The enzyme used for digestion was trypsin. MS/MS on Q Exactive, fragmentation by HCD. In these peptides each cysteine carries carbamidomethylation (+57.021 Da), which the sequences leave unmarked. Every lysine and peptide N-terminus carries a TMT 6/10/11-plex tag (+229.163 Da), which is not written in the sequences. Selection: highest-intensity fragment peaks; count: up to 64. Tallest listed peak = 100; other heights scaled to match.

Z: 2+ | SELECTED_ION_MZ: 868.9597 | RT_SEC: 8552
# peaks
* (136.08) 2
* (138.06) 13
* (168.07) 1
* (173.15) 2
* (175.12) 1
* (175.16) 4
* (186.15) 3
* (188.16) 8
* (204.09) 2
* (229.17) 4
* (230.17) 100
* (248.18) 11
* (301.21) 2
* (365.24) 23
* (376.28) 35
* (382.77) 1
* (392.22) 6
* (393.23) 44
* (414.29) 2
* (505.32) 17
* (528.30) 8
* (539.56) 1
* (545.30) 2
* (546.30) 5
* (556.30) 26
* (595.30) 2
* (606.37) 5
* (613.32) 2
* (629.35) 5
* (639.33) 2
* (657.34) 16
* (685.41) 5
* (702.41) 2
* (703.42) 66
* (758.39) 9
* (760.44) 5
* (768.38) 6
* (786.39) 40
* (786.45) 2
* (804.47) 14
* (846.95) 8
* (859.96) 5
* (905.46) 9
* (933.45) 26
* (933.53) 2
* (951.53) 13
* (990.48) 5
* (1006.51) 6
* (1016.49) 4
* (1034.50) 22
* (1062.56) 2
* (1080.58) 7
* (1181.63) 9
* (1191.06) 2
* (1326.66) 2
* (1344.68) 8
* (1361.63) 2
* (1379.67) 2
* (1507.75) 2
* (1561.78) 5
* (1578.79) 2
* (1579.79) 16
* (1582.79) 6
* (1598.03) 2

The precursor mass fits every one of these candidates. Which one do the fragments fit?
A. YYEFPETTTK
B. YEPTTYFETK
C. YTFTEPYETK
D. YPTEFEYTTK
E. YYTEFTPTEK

Option: E; peptide: YYTEFTPTEK.

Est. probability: 0.99
Interpreted peaks:
376.28  y1 +K
505.32  y2 +E
606.37  y3 +T
703.42  y4 +P
804.47  y5 +T
951.53  y6 +F
1080.58  y7 +E
1181.63  y8 +T
1344.68  y9 +Y
393.23  b1 +Y
556.30  b2 +Y
657.34  b3 +T
786.39  b4 +E
933.45  b5 +F
1034.50  b6 +T
685.41  y4-H2O
786.45  y5-H2O
933.53  y6-H2O
1062.56  y7-H2O
639.33  b3-H2O
768.38  b4-H2O
1016.49  b6-H2O
365.24  a1
528.30  a2
629.35  a3
758.39  a4
905.46  a5
1006.51  a6
859.96  parent-H2O(2+)
136.08  Imm-Y
230.17  tag ion